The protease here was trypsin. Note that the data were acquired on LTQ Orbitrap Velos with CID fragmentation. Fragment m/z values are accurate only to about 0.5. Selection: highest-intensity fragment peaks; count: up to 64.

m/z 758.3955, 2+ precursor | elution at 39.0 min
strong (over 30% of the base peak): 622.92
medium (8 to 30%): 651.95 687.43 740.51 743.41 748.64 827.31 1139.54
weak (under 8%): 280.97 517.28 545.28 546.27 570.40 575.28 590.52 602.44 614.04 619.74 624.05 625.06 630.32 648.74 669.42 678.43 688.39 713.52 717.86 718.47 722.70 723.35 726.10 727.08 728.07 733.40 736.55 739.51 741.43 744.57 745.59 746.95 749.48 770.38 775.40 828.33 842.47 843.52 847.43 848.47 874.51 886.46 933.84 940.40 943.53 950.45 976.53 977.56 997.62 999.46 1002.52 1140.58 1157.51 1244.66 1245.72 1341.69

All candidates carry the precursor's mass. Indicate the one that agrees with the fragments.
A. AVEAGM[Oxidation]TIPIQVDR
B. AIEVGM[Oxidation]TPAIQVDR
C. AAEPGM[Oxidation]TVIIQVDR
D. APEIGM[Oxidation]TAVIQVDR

Result: C, AAEPGM[Oxidation]TVIIQVDR. Matching b and y ions: 9 for A, 7 for B, 13 for C and 6 for D.

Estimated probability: 99%
Assigned peaks:
y_4: 517.28
a_6: 545.28
y_11^2: 622.92
y_5: 630.32
y_12^2: 687.43
y_6: 743.41
y_6 M+1: 744.57
y_7: 842.47
y_7 M+1: 843.52
b_9: 886.46
y_8: 943.53
b_10: 999.46
y_11: 1244.66
y_11 M+1: 1245.72
b_13: 1341.69